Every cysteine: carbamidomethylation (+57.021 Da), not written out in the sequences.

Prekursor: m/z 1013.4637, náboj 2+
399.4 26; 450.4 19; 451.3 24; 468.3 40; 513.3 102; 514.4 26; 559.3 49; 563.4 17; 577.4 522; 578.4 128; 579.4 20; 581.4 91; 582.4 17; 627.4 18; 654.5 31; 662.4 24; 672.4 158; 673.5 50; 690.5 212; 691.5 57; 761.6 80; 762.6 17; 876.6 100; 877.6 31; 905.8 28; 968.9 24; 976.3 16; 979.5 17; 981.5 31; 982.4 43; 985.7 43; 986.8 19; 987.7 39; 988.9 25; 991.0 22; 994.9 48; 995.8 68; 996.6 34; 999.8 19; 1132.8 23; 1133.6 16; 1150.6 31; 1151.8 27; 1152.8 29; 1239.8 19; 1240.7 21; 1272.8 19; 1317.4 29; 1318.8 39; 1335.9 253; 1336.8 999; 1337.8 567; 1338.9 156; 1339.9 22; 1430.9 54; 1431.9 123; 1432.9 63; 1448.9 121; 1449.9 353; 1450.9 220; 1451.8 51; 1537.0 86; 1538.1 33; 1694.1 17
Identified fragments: no ion series assigned
Matches: no peptide assigned

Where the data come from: Derived from Homo sapiens. Conditions of this sample: material: carotid atherosclerotic plaque tissue; clinical group: carotid atherosclerosis; method: SDS-PAGE in-gel tryptic digest, label-free LC-MS/MS; fraction: gel band 3. The proteins were cleaved with trypsin. The method of fragmentation was CID. The fragment scans are low resolution (about ±0.5 m/z).